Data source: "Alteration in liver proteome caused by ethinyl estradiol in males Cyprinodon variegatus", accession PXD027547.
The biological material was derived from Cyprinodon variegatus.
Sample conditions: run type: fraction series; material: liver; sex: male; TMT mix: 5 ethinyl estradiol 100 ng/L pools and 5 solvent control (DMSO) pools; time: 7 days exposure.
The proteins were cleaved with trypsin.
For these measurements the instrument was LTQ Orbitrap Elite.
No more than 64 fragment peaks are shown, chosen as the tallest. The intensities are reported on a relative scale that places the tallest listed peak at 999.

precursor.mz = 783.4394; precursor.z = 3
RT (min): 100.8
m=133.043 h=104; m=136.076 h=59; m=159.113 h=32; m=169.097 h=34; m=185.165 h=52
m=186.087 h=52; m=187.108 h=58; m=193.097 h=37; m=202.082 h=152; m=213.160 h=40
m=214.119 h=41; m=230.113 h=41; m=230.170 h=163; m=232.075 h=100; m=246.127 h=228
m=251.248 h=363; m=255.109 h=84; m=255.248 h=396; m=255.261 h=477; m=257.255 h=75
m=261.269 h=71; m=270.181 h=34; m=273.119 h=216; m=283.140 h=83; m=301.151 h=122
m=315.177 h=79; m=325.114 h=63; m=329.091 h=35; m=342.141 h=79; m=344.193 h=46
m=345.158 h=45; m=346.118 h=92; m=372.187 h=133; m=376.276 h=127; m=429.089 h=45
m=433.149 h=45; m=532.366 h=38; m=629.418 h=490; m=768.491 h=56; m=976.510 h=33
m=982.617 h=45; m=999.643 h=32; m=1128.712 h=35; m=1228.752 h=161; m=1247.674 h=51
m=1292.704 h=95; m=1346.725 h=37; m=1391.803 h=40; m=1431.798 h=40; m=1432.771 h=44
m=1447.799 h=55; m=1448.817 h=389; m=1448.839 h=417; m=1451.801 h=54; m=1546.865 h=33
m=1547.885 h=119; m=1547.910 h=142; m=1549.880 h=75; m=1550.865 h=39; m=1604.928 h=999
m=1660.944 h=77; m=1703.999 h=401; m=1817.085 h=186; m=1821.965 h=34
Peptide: VSNAC[Carbamidomethyl]LVGVGYTQTLRPGVK[TMT6plex] (prob. 0.99)
Modified residues: carbamidomethylation on C5 and a TMT 6/10/11-plex tag on K20
Error: +3.4 ppm
Explained intensity: 61%
From protein: Non-selective voltage-gated ion channel VDAC3 (A0A3Q2EEF7)
Protein's organism: Cyprinodon variegatus
Marked peaks:
  1604.928 y13
  629.418 y4
  1448.839 y11
  1703.999 y14
  273.119 internal SNA
  1817.085 y15
  230.170 whole tag
  1228.752 y9
  202.082 internal SN
  1547.910 y12
  372.187 b4
  376.276 y1
  301.151 b3
  133.043 immonium C(cam)
  232.075 internal AC[Carbamidomethyl]
  346.118 internal NAC[Carbamidomethyl]
  255.109 internal SNA-H2O
  283.140 b3-H2O
  136.076 immonium Y
  187.108 b2
  768.491 y5-NH3
  186.087 internal NA
  185.165 internal LV-CO
  344.193 a4
  345.158 internal AC[Carbamidomethyl]L
  433.149 internal SNAC[Carbamidomethyl]
  982.617 y7-NH3
  214.119 internal GVG
  230.113 internal TQ
  213.160 internal LV
  532.366 y3
  270.181 internal LVG
  169.097 b2-H2O
  159.113 a2
  999.643 y7